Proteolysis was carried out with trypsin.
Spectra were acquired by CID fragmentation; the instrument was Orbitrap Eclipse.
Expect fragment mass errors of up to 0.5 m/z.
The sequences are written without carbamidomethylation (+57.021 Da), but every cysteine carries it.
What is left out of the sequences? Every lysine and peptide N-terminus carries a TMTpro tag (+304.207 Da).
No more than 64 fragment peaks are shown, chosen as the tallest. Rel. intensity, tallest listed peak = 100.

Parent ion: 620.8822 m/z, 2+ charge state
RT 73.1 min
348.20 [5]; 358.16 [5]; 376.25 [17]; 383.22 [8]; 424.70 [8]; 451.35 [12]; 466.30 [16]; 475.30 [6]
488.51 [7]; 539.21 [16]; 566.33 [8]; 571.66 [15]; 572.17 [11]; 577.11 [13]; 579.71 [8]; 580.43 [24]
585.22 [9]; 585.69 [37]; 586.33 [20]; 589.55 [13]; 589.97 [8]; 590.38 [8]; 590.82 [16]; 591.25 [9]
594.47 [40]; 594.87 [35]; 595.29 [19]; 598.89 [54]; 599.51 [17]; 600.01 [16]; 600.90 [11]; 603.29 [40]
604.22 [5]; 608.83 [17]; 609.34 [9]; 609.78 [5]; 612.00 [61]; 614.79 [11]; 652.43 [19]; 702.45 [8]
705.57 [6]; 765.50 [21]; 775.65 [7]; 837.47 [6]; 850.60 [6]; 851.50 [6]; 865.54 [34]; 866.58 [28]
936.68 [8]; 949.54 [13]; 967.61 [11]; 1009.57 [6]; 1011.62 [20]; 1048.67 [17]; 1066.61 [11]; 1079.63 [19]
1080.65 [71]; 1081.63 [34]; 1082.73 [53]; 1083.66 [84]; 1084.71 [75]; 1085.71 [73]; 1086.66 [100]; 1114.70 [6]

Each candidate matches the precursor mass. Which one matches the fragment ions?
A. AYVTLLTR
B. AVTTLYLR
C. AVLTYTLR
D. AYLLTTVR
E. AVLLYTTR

D = AYLLTTVR.

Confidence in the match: near certain
Annotated peaks: 348.20: a_1; 358.16: y_3-NH3; 376.25: b_1; 539.21: b_2; 612.00: precursor-H2O²⁺; 652.43: b_3; 702.45: y_6; 765.50: b_4; 865.54: y_7; 949.54: b_6-H2O; 967.61: b_6; 1048.67: b_7-H2O; 1066.61: b_7